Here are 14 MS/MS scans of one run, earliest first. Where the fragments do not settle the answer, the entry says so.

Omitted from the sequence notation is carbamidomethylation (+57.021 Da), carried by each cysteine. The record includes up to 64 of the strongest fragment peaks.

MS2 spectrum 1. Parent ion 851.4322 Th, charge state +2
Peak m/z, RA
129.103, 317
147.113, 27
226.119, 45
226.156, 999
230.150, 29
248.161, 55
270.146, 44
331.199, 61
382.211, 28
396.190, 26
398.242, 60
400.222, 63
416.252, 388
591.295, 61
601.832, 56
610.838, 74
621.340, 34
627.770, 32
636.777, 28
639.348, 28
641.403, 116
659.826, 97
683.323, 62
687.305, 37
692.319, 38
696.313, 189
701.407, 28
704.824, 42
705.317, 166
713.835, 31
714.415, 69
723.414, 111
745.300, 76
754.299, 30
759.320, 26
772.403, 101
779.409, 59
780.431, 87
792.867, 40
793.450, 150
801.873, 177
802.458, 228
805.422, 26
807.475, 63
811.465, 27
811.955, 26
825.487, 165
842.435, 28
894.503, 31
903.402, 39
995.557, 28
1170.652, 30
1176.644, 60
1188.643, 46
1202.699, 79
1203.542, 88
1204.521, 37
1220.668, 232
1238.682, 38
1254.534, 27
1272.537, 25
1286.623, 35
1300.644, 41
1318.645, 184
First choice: SAPKPQTS(+79.97)PSPKPATK (high, 90%) / SAPKPQT(+79.97)SPSPKPATK (very low, 5%)
Fragment assignments under the best match: 129.103 = y1-H2O | 147.113 = y1 | 230.150 = y2-H2O | 248.161 = y2 | 270.146 = internal PAT | 398.242 = y4-H2O | 416.252 = y4 | 610.838 = y12-H3PO4 2+ | 641.403 = y6 | 659.826 = y12 2+ | 723.414 = y14-H3PO4 2+ | 772.403 = y14 2+ | 779.409 = b8-H3PO4 | 807.475 = y8-H2O | 825.487 = y8 | 842.435 = prec-H2O 2+ | 894.503 = y9-H3PO4 | 995.557 = y10-H3PO4 | 1188.643 = b12-H3PO4 | 1220.668 = y12-H3PO4 | 1286.623 = b12 | 1300.644 = y12-H2O | 1318.645 = y12

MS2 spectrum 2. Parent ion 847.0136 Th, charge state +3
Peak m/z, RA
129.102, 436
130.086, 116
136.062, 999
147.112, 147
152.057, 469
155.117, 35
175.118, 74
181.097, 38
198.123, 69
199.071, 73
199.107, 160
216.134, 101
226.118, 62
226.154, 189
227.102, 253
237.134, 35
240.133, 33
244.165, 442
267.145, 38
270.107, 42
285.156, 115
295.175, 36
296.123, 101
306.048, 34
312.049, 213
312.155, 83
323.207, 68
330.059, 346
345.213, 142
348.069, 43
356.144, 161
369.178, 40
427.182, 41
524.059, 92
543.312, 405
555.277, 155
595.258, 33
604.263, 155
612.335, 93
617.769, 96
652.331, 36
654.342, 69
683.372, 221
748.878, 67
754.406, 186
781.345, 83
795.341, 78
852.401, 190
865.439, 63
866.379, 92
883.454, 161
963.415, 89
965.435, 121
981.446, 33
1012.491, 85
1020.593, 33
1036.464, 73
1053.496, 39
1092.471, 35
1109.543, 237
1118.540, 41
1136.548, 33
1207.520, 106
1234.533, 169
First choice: KSS(+79.97)PKEEVAS(+79.97)EPEEAAS(+79.97)PTTPK (high, 95%)
Fragment assignments: 129.102 = y1-H2O | 130.086 = y1-NH3 | 147.112 = y1 | 198.123 = b2-H2O | 199.107 = b2-NH3 | 216.134 = b2 | 226.154 = y2-H2O | 227.102 = internal EP | 244.165 = y2 | 285.156 = b3-H3PO4 | 345.213 = y3 | 356.144 = internal EPE | 427.182 = internal PEEA | 543.312 = y5 | 555.277 = y11-H3PO4 2+ | 595.258 = y11-H2O 2+ | 604.263 = y11 2+ | 612.335 = y6-H3PO4 | 617.769 = b11-H3PO4 2+ | 654.342 = internal PKEEVA | 683.372 = y7-H3PO4 | 754.406 = y8-H3PO4 | 781.345 = y7 | 795.341 = b14-H3PO4 2+ | 883.454 = y9-H3PO4 | 963.415 = y9-H2O | 965.435 = b8 | 1012.491 = y10-H3PO4 | 1036.464 = b9 | 1092.471 = y10-H2O | 1109.543 = y11-H3PO4 | 1207.520 = y11 | 1234.533 = b11-H3PO4

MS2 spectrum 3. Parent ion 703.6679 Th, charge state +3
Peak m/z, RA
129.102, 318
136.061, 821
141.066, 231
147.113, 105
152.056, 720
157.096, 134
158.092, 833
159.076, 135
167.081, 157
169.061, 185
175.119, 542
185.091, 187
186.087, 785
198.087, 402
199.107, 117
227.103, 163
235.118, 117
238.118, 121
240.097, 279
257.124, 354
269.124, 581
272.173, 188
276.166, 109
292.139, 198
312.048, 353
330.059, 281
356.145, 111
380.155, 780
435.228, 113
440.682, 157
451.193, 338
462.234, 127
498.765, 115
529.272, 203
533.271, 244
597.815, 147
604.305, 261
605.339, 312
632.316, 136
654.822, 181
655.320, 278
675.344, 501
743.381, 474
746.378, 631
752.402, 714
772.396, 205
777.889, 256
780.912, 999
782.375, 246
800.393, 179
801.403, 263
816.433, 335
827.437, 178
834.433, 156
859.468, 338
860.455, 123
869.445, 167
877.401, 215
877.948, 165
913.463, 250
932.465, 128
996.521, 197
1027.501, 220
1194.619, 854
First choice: NAASLS(+79.97)PGHPTHLAAAASAER (very high, 99%)
Fragment assignments: 158.092 = a2 | 169.061 = b2-NH3 | 175.119 = y1 | 186.087 = b2 | 240.097 = b3-NH3 | 257.124 = b3 | 292.139 = internal PGH | 462.234 = y4 | 498.765 = y10 2+ | 533.271 = y5 | 597.815 = y12 2+ | 604.305 = y6 | 675.344 = y7 | 743.381 = y15 2+ | 746.378 = y8 | 777.889 = y16-H3PO4 2+ | 834.433 = y17-H3PO4 2+ | 859.468 = y9 | 877.948 = y18-H3PO4 2+ | 913.463 = y19-H3PO4 2+ | 996.521 = y10 | 1194.619 = y12

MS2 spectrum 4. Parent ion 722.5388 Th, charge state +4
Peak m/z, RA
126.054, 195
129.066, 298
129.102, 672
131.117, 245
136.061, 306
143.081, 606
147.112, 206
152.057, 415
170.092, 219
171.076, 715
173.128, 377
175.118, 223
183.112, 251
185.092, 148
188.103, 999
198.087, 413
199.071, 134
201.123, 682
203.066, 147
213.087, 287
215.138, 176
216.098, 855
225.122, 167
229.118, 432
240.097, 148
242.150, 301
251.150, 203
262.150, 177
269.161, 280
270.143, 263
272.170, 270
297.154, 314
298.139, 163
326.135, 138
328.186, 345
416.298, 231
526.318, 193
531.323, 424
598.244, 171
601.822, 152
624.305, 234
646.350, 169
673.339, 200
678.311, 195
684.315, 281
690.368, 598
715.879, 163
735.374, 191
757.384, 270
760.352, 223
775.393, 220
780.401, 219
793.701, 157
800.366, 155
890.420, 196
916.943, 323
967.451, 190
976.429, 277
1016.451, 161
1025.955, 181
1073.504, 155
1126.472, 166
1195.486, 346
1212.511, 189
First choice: NTVDLVNTHHLHS(+79.97)S(+79.97)S(+79.97)DDEDDRLK (very low, 35%) / NTVDLVNT(+79.97)HHLHS(+79.97)S(+79.97)SDDEDDRLK (very low, 20%) / NTVDLVNT(+79.97)HHLHS(+79.97)SS(+79.97)DDEDDRLK (very low, 15%) / NTVDLVNT(+79.97)HHLHSS(+79.97)S(+79.97)DDEDDRLK (very low, 10%) / something unlisted (very low, 20%)
Fragment assignments under the best match: 129.102 = y1-H2O | 147.112 = y1 | 188.103 = a2 | 198.087 = b2-H2O | 199.071 = b2-NH3 | 216.098 = b2 | 297.154 = b3-H2O | 298.139 = b3-NH3 | 328.186 = internal VDL | 416.298 = y3 | 531.323 = y4 | 646.350 = y5 | 757.384 = y6-H2O | 775.393 = y6 | 890.420 = y7

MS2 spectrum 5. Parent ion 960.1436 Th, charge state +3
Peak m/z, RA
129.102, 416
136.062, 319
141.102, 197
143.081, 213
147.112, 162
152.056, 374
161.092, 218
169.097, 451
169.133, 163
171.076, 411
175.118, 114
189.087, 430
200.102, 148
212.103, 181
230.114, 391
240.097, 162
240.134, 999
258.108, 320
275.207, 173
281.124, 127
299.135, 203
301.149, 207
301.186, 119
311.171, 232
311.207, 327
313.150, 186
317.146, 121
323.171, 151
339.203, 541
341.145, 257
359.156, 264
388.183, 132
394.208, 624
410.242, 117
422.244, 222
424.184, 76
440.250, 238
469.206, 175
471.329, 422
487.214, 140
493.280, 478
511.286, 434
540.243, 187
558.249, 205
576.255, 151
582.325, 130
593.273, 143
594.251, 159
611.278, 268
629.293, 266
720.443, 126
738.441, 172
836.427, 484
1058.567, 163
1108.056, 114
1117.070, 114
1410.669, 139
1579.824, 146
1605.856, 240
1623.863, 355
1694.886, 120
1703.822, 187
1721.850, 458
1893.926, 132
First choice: TSSTQAAPAAVTAPTLSSNQGTPTS(+79.97)PVKK (high, 85%) / something unlisted (very low, 15%)
Fragment assignments: 129.102 = y1-H2O | 147.112 = y1 | 161.092 = a2 | 171.076 = b2-H2O | 189.087 = b2 | 240.134 = internal AAP | 258.108 = b3-H2O | 275.207 = y2 | 299.135 = internal STQ-H2O | 301.149 = internal TQA | 311.171 = internal AAPA | 317.146 = internal STQ | 339.203 = internal PAAV | 359.156 = b4-H2O | 388.183 = internal STQA | 440.250 = internal PAAVT | 471.329 = y4 | 487.214 = b5-H2O | 511.286 = internal PAAVTA | 558.249 = b6-H2O | 576.255 = b6 | 629.293 = b7-H2O | 738.441 = y7-H3PO4 | 836.427 = y7 | 1108.056 = y22-NH3 2+ | 1410.669 = y13 | 1623.863 = y16-H3PO4 | 1694.886 = y17-H3PO4 | 1703.822 = y16-H2O | 1721.850 = y16 | 1893.926 = y18

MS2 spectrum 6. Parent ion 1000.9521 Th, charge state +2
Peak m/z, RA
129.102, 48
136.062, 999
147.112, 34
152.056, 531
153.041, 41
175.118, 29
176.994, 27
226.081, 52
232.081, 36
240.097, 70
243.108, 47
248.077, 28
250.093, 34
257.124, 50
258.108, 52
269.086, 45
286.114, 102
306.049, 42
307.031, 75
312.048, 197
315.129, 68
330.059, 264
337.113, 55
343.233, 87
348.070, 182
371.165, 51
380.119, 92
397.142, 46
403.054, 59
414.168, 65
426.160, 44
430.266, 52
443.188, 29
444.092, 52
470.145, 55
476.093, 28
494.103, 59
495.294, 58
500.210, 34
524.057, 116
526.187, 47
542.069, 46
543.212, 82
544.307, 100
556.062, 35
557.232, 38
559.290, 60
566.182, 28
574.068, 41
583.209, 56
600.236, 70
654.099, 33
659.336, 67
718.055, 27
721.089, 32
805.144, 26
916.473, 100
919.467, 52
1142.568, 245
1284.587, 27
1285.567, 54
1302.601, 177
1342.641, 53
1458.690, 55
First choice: (+43.01)-NQQEGVCPEGSIDNSPVK (low, 55%) / something unlisted (low, 45%)
Fragment assignments: 129.102 = y1-H2O | 147.112 = y1 | 269.086 = b2-NH3 | 286.114 = b2 | 315.129 = internal QEG | 343.233 = y3 | 397.142 = b3-NH3 | 414.168 = b3 | 430.266 = y4 | 443.188 = internal QQEG | 526.187 = b4-NH3 | 543.212 = b4 | 544.307 = y5 | 583.209 = b5-NH3 | 600.236 = b5 | 659.336 = y6 | 916.473 = y9 | 1142.568 = y11 | 1284.587 = y12-H2O | 1285.567 = y12-NH3 | 1302.601 = y12 | 1458.690 = y14

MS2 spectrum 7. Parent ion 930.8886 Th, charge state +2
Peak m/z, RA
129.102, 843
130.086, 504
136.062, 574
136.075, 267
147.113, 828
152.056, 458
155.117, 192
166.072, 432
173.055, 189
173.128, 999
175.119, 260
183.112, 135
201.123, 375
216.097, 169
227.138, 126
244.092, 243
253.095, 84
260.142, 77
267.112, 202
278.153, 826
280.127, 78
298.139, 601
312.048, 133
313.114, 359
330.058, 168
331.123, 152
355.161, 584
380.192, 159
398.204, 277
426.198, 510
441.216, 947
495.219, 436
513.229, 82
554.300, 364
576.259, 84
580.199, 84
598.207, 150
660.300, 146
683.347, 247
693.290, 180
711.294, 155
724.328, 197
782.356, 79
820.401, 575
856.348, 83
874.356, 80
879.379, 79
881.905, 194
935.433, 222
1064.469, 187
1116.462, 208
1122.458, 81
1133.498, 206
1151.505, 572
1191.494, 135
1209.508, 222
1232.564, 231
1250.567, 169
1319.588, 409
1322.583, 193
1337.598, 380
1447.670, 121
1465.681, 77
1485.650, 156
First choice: SLDGASVS(+79.97)EN(+0.98)HEIYMK (high, 90%)
Fragment assignments: 129.102 = y1-H2O | 130.086 = y1-NH3 | 136.075 = imm(Y) | 147.113 = y1 | 173.055 = internal DG | 173.128 = a2 | 183.112 = b2-H2O | 201.123 = b2 | 216.097 = internal GAS | 244.092 = internal DGA | 253.095 = internal N(+0.98)H | 260.142 = y2-H2O | 278.153 = y2 | 298.139 = b3-H2O | 331.123 = internal DGAS | 355.161 = b4-H2O | 380.192 = internal HEI | 426.198 = b5-H2O | 441.216 = y3 | 495.219 = internal N(+0.98)HEI | 513.229 = b6-H2O | 554.300 = y4 | 660.300 = y11-H3PO4 2+ | 683.347 = y5 | 724.328 = y13-H3PO4 2+ | 820.401 = y6 | 881.905 = prec-H3PO4 2+ | 935.433 = y7 | 1064.469 = y8 | 1133.498 = y9-H3PO4 | 1209.508 = b12-H3PO4 | 1232.564 = y10-H3PO4 | 1319.588 = y11-H3PO4 | 1322.583 = b13-H3PO4 | 1485.650 = b14-H3PO4

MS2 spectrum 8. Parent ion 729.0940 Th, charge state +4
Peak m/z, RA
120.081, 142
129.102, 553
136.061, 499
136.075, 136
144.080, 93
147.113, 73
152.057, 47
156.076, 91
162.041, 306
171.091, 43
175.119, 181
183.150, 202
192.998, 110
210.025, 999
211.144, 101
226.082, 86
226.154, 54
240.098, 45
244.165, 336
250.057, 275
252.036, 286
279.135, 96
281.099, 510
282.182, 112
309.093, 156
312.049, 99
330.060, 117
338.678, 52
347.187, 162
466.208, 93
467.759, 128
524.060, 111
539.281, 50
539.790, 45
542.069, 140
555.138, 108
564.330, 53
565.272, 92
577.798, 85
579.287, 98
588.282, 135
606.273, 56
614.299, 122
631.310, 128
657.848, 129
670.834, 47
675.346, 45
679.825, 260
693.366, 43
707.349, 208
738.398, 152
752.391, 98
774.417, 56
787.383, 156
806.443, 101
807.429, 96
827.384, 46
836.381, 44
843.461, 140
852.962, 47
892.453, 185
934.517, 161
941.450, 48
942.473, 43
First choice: KVAAGHELQPLAIVDQRPS(+79.97)S(+79.97)RASS(+79.97)R (very low, 25%) / KVAAGHELQPLAIVDQRPSS(+79.97)RAS(+79.97)S(+79.97)R (very low, 20%) / KVAAGHELQPLAIVDQRPS(+79.97)SRAS(+79.97)S(+79.97)R (very low, 20%) / KVAAGHELQPLAIVDQRPS(+79.97)S(+79.97)RAS(+79.97)SR (very low, 15%) / something unlisted (very low, 20%)
Fragment assignments under the best match: 175.119 = y1 | 211.144 = b2-NH3 | 282.182 = b3-NH3 | 338.678 = b7-NH3 2+ | 347.187 = b7 2+ | 467.759 = b9 2+ | 564.330 = b6 | 675.346 = b7-H2O | 693.366 = b7 | 806.443 = b8 | 836.381 = y14-H3PO4 2+ | 934.517 = b9 | 941.450 = y16-H3PO4 2+

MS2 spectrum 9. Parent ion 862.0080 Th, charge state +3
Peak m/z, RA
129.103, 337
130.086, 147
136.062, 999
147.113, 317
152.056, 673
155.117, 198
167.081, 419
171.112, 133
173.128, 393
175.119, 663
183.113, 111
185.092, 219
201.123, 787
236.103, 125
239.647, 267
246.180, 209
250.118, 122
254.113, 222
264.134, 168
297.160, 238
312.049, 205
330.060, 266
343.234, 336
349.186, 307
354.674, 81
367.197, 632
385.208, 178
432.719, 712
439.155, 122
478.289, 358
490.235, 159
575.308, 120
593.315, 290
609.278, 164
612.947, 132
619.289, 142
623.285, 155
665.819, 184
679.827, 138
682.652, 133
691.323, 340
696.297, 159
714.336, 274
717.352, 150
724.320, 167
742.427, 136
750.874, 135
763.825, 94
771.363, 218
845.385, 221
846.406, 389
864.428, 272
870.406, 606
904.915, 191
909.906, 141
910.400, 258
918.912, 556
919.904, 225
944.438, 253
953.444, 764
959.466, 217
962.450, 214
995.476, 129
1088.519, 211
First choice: LSTT(+79.97)PS(+79.97)PTNS(+79.97)LHEDGVDDFRR (low, 60%) / LST(+79.97)TPS(+79.97)PTNS(+79.97)LHEDGVDDFRR (very low, 20%) / LST(+79.97)T(+79.97)PSPTNS(+79.97)LHEDGVDDFRR (very low, 10%) / LS(+79.97)TTPS(+79.97)PTNS(+79.97)LHEDGVDDFRR (very low, 5%)
Fragment assignments under the best match: 173.128 = a2 | 175.119 = y1 | 183.113 = b2-H2O | 201.123 = b2 | 239.647 = y3 2+ | 297.160 = y4 2+ | 354.674 = y5 2+ | 385.208 = b4-H3PO4 | 432.719 = y7 2+ | 439.155 = internal HEDG | 478.289 = y3 | 490.235 = y8 2+ | 575.308 = y4-H2O | 593.315 = y4 | 623.285 = y10 2+ | 679.827 = y11 2+ | 691.323 = y5-NH3 | 714.336 = y12-H3PO4 2+ | 771.363 = y13-H3PO4 2+ | 864.428 = y7 | 870.406 = y15-H3PO4 2+ | 910.400 = y15-H2O 2+

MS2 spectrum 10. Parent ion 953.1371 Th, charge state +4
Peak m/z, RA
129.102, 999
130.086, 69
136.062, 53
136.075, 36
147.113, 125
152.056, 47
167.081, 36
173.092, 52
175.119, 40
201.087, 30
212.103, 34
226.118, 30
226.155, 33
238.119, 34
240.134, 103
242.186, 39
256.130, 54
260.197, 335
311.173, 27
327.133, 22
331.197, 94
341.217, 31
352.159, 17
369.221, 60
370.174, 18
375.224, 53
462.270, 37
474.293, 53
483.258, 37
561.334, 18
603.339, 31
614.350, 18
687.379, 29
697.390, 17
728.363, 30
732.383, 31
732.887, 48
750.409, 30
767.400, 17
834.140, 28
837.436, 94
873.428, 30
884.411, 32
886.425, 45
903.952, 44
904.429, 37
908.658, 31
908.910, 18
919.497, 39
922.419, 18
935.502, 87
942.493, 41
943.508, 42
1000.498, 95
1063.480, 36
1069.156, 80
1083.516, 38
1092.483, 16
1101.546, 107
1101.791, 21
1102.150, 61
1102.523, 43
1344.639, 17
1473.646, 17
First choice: AEKPSALNS(+79.97)EEET(+79.97)HEQS(+79.97)TEQDKTYSFEVDLK (low, 40%) / AEKPSALNS(+79.97)EEET(+79.97)HEQST(+79.97)EQDKTYSFEVDLK (very low, 15%) / AEKPS(+79.97)ALNS(+79.97)EEETHEQS(+79.97)TEQDKTYSFEVDLK (very low, 10%) / something unlisted (very low, 35%)
Fragment assignments under the best match: 129.102 = y1-H2O | 130.086 = y1-NH3 | 136.075 = imm(Y) | 147.113 = y1 | 173.092 = a2 | 201.087 = b2 | 238.119 = internal PSA-H2O | 242.186 = y2-H2O | 256.130 = internal PSA | 260.197 = y2 | 311.173 = b3-H2O | 375.224 = y3 | 474.293 = y4 | 483.258 = internal PSALN | 603.339 = y5 | 697.390 = b7 | 750.409 = y6 | 837.436 = y7 | 886.425 = y15-H3PO4 2+ | 1000.498 = y8 | 1101.546 = y9

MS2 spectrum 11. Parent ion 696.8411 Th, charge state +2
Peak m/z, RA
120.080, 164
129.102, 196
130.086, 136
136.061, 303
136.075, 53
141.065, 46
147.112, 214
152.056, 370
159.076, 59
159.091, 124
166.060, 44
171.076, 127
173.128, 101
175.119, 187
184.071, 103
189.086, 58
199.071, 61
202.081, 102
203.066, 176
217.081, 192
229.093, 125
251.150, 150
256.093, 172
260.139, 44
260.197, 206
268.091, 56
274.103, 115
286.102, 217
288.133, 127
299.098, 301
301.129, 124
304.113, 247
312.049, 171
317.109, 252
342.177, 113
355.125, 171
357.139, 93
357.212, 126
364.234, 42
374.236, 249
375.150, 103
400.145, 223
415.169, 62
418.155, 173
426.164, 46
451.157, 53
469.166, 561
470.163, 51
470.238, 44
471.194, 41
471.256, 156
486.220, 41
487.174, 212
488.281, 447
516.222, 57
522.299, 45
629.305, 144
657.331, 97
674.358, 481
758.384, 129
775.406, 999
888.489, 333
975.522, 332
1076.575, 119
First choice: (+43.01)-ASDTSITWNNLK (high, 90%)
Fragment assignments: 129.102 = y1-H2O | 130.086 = y1-NH3 | 147.112 = y1 | 159.091 = imm(W) | 171.076 = internal TS-H2O | 184.071 = b2-H2O | 189.086 = internal TS | 199.071 = internal DT-H2O | 202.081 = b2 | 203.066 = internal SD | 217.081 = internal DT | 229.093 = internal NN | 260.139 = internal TW-CO | 260.197 = y2 | 286.102 = internal SDT-H2O | 288.133 = internal TW | 299.098 = b3-H2O | 301.129 = internal WN | 304.113 = internal SDT | 317.109 = b3 | 342.177 = internal NNL | 357.212 = y3-NH3 | 374.236 = y3 | 400.145 = b4-H2O | 415.169 = internal WNN | 418.155 = b4 | 471.256 = y4-NH3 | 487.174 = b5-H2O | 488.281 = y4 | 516.222 = internal TWNN | 657.331 = y5-NH3 | 674.358 = y5 | 758.384 = y6-NH3 | 775.406 = y6 | 888.489 = y7 | 975.522 = y8 | 1076.575 = y9

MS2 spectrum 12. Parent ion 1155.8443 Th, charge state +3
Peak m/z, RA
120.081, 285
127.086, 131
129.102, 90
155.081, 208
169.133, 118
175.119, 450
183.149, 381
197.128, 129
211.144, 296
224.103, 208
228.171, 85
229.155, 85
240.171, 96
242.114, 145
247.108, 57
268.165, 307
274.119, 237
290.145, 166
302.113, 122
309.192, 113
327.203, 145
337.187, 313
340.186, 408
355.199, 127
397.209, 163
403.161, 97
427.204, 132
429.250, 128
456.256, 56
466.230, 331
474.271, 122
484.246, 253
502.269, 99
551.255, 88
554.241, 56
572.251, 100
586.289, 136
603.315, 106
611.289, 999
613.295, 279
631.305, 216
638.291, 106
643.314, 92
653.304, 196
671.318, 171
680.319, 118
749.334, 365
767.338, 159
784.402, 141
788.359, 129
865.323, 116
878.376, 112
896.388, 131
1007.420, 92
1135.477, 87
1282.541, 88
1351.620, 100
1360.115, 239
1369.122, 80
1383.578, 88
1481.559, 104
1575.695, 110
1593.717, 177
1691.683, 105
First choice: FSGPLEPVACGSVISEGSPLTEQEESS(+79.97)PSHDR (high, 85%) / something unlisted (very low, 15%)
Fragment assignments: 120.081 = imm(F) | 175.119 = y1 | 224.103 = internal SGP-H2O | 242.114 = internal SGP | 268.165 = internal GPL | 274.119 = b3-H2O | 290.145 = y2 | 340.186 = internal PLE | 355.199 = internal SGPL | 397.209 = internal GPLE | 427.204 = y3 | 474.271 = a5 | 502.269 = b5 | 572.251 = internal PVACGS | 603.315 = a6 | 611.289 = y5 | 613.295 = b6-H2O | 631.305 = b6 | 680.319 = y6-H3PO4 | 767.338 = y7-H3PO4 | 865.323 = y7 | 896.388 = y8-H3PO4 | 1282.541 = y11-H3PO4 | 1369.122 = y26-H3PO4 2+ | 1383.578 = y12-H3PO4 | 1481.559 = y12 | 1593.717 = y14-H3PO4 | 1691.683 = y14

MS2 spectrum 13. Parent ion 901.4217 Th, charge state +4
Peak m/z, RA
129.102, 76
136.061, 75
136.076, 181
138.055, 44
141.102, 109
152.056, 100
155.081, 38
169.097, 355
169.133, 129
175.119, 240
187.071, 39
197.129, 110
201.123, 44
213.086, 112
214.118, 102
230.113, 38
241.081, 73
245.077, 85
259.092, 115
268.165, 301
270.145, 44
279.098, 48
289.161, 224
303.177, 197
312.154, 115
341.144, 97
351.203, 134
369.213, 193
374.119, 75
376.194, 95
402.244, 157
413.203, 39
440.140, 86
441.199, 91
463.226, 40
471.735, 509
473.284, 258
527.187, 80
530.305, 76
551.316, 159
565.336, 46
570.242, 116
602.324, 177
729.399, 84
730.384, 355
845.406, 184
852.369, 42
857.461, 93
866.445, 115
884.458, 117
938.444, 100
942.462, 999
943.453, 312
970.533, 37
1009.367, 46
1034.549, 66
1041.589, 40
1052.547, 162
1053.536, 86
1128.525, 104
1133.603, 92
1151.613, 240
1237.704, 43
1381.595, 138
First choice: GPSPLVTM(+15.99)T(+79.97)PAVPAVTPVDEESSDGEPDQEAVQR with an M+1 precursor (very low, 30%) / GPSPLVTMT(+79.97)PAVP(+15.99)AVTPVDEESSDGEPDQEAVQR with an M+1 precursor (very low, 20%) / GPSPLVTMT(+79.97)PAVPAVTP(+15.99)VDEESSDGEPDQEAVQR with an M+1 precursor (very low, 20%) / GPSPLVT(+79.97)M(+15.99)TPAVPAVTPVDEESSDGEPDQEAVQR with an M+1 precursor (very low, 5%) / something unlisted (very low, 25%)
Fragment assignments under the best match: 155.081 = b2 | 175.119 = y1 | 214.118 = a3 | 268.165 = internal PAV | 303.177 = y2 | 312.154 = internal PVD | 341.144 = internal PDQ | 369.213 = internal PAVT | 374.119 = internal DEE | 402.244 = y3 | 413.203 = internal TPVD | 441.199 = internal PVDE | 463.226 = y8-NH3 2+ | 471.735 = y8 2+ | 473.284 = y4 | 551.316 = b6 | 565.336 = internal PAVTPV | 570.242 = internal PVDEE | 602.324 = y5 | 730.384 = y6 | 845.406 = y7 | 942.462 = y8 | 1128.525 = y10

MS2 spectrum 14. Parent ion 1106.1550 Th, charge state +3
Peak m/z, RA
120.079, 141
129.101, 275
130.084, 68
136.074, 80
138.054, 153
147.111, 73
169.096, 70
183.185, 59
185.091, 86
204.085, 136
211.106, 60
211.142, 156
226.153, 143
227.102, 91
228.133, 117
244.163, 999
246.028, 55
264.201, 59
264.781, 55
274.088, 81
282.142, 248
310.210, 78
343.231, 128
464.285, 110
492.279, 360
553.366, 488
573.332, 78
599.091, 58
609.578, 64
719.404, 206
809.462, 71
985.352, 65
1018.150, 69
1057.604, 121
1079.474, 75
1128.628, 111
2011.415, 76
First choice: VQPPSPLPSS(+79.97)IDSNS(+79.97)S(+79.97)PEEATQFQPIVPK (very low, 15%) / VQPPSPLPS(+79.97)SIDSNS(+79.97)S(+79.97)PEEATQFQPIVPK (very low, 15%) / VQPPSPLPSSIDS(+79.97)NS(+79.97)S(+79.97)PEEATQFQPIVPK (very low, 15%) / VQPPSPLPSS(+79.97)IDS(+79.97)NSS(+79.97)PEEATQFQPIVPK (very low, 10%) / something unlisted (low, 45%)
Fragment assignments under the best match: 120.079 = imm(F) | 129.101 = y1-H2O | 130.084 = y1-NH3 | 147.111 = y1 | 185.091 = internal PS | 211.106 = b2-NH3 | 211.142 = internal PL | 226.153 = y2-H2O | 227.102 = internal PE | 228.133 = b2 | 244.163 = y2 | 282.142 = internal PPS | 310.210 = internal PIV | 343.231 = y3 | 492.279 = internal PPSPL | 553.366 = y5 | 719.404 = b7 | 1057.604 = y9 | 1128.628 = y10

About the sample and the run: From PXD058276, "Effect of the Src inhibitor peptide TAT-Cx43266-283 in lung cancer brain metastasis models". This one is from Mus musculus. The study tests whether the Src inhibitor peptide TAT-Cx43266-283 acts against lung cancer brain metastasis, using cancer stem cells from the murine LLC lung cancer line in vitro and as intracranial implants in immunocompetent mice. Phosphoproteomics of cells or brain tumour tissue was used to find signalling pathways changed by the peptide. Sample conditions: extract: phosphopeptides (titanium dioxide enrichment). Proteolysis was carried out with trypsin. Instrument for these spectra: Q Exactive.